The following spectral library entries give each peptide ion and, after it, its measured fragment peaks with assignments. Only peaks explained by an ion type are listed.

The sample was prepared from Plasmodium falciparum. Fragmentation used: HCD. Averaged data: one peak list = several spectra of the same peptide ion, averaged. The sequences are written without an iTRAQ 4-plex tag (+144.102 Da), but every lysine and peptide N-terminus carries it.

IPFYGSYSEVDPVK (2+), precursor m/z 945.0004
136.076,9 Y immonium
145.108,38 tag ion
217.134,12 internal PF-CO
230.198,11 a1
245.129,13 internal PF
258.194,15 b1
291.216,43 y1
390.285,8 y2
408.193,5 internal PFY
487.338,100 y3
502.316,8 b3
602.365,8 y4
701.436,4 y5
722.406,4 b5
830.482,3 y6
917.510,5 y7
1224.627,5 y10
1387.690,3 y11
1631.810,4 y13
Conf.: 99%